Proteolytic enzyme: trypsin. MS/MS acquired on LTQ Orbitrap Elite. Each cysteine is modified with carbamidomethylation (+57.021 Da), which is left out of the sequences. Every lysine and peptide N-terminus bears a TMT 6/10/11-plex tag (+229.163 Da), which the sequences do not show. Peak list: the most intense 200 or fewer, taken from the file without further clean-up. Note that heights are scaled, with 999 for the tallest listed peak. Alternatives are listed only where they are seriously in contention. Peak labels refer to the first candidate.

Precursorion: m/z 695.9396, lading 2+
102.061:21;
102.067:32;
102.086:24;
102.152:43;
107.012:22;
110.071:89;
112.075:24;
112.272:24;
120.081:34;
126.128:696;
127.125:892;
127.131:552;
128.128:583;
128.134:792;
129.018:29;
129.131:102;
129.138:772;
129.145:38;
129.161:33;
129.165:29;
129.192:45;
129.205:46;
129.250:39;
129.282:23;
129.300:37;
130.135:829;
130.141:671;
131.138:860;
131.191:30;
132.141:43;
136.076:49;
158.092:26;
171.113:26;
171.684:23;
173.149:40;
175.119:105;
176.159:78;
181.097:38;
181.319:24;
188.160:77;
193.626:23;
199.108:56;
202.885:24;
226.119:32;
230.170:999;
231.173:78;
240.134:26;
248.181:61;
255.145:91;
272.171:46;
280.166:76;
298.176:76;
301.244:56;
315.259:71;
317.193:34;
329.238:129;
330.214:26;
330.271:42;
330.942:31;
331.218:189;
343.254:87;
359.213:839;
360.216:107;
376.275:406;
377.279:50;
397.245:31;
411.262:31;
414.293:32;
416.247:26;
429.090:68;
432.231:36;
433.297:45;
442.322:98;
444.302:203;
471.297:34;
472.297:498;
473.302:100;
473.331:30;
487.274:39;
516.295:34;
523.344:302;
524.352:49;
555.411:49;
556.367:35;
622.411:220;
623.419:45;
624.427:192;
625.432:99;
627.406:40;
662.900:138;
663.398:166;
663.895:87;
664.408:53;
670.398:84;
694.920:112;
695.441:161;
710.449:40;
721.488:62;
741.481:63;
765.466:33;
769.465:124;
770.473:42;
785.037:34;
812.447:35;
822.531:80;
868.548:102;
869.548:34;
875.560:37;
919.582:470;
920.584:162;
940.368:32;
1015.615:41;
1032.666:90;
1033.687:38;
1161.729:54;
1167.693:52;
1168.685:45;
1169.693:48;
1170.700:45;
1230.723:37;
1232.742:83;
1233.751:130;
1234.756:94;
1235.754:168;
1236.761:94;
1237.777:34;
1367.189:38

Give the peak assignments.
376.275 [y1 +K]; 523.344 [y2 +F]; 622.411 [y3 +V]; 822.531 [y5 +TV]; 919.582 [y6 +P]; 1032.666 [y7 +L]; 359.213 [b1 +E]; 472.297 [b2 +L]; 670.398 [b4 +PT]; 769.465 [b5 +V]; 331.218 [a1]; 444.302 [a2]; 171.113 [PT-CO internal]; 181.097 [PT-H2O internal]; 199.108 [PT internal]; 280.166 [PTV-H2O internal]; 298.176 [PTV internal]; 397.245 [PTVV internal]; 411.262 [LPTV internal]; 120.081 [immonium F]; 230.170 [cleaved tag]; 126.128 [tag reporter]; 127.125 [tag reporter]; 127.131 [tag reporter]; 128.128 [tag reporter]; 128.134 [tag reporter]; 129.131 [tag reporter]; 129.138 [tag reporter]; 129.145 [tag reporter]; 130.135 [tag reporter]; 130.141 [tag reporter]; 131.138 [tag reporter]; 132.141 [tag reporter iso1]; 231.173 [cleaved tag iso1]; 360.216 [b1 iso1]; 377.279 [y1 iso1]; 473.302 [b2 iso1]; 524.352 [y2 iso1]; 623.419 [y3 iso1]; 770.473 [b5 iso1]; 920.584 [y6 iso1]

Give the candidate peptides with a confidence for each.
ELPTVVFK
Confidence: 0.99

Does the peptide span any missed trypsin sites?
None.